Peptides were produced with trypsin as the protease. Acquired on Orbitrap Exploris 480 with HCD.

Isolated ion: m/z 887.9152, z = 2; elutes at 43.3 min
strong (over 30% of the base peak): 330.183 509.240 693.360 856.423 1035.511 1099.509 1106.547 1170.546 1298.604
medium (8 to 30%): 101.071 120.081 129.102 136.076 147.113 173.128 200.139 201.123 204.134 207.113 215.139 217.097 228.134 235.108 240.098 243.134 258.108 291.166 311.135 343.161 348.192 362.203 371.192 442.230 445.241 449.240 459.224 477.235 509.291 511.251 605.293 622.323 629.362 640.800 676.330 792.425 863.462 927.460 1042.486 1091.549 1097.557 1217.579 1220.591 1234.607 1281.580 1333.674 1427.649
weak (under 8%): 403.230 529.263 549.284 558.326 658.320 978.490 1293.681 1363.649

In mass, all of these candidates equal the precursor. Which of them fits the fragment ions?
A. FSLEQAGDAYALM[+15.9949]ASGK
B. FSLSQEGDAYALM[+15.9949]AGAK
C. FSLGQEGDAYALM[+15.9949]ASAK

A

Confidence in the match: very high
Fragment annotation: 147.113 (y_1+), 204.134 (y_2+), 291.166 (y_3+), 362.203 (y_4+), 509.240 (y_5+), 622.323 (y_6+), 693.360 (y_7+), 856.423 (y_8+), 927.460 (y_9+), 1042.486 (y_10+), 1099.509 (y_11+), 1170.546 (y_12+), 1298.604 (y_13+), 1427.649 (y_14+), 235.108 (b_2+), 348.192 (b_3+), 477.235 (b_4+), 605.293 (b_5+), 676.330 (b_6+), 129.102 (y_1-H2O+), 445.241 (y_5-CH4SO+), 558.326 (y_6-CH4SO+), 629.362 (y_7-CH4SO+), 792.425 (y_8-CH4SO+), 863.462 (y_9-CH4SO+), 978.490 (y_10-CH4SO+), 1035.511 (y_11-CH4SO+), 1106.547 (y_12-CH4SO+), 1234.607 (y_13-CH4SO+), 1281.580 (y_13-NH3+), 640.800 (y_13-H2O++), 1363.649 (y_14-CH4SO+), 217.097 (b_2-H2O+), 330.183 (b_3-H2O+), 459.224 (b_4-H2O+), 658.320 (b_6-H2O+), 207.113 (a_2+), 449.240 (a_4+), 173.128 (SL-CO internal), 201.123 (SL internal), 215.139 (LE-CO internal), 240.098 (EQ-H2O internal), 243.134 (LE internal), 258.108 (EQ internal), 371.192 (LEQ internal), 442.230 (LEQA internal), 101.071 (imm(Q)), 120.081 (imm(F)), 136.076 (imm(Y))